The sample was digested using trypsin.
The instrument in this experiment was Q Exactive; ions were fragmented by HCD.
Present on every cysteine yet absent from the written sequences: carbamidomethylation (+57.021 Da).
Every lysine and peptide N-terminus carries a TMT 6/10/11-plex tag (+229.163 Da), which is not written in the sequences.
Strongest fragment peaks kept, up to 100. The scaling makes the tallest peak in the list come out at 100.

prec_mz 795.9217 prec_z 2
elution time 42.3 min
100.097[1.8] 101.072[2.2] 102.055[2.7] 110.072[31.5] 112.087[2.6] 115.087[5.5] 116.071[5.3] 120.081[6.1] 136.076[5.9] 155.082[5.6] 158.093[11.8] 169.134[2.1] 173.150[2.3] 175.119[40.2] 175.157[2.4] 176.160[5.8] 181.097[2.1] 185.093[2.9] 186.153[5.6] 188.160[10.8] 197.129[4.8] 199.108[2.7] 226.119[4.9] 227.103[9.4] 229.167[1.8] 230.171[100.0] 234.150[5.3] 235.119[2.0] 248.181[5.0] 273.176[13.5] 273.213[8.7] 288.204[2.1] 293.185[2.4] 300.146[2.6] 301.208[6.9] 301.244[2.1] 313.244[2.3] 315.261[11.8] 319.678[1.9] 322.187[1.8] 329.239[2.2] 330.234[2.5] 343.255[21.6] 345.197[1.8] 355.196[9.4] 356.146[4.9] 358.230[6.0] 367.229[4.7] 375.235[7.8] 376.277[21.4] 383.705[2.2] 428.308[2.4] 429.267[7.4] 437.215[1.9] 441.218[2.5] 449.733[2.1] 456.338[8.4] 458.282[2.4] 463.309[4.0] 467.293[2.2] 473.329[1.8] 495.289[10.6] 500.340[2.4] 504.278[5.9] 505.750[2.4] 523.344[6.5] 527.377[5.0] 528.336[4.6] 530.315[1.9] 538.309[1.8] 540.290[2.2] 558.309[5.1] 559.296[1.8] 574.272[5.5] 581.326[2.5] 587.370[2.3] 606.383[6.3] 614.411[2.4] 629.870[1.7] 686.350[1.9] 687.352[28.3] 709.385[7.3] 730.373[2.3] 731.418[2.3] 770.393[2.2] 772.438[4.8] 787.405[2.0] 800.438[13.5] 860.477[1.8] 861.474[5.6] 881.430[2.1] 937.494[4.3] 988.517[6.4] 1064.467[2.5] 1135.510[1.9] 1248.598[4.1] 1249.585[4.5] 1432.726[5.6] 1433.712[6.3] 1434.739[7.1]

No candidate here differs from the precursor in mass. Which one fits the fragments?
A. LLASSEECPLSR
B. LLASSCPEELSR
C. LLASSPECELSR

Option B.

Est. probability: 98%
Matched peaks: 230.171 -> cleaved tag; 175.119 -> y1; 343.255 -> b1; 315.261 -> a1; 158.093 -> y1-NH3; 456.338 -> b2; 375.235 -> y3; 504.278 -> y4; 861.474 -> b6; 527.377 -> b3; 356.146 -> int PEE; 1248.598 -> y11; 102.055 -> immonium E; 112.087 -> immonium R-NH3; 1064.467 -> y9; 614.411 -> b4; 730.373 -> y6; 787.405 -> precursor-NH3++; 1135.510 -> y10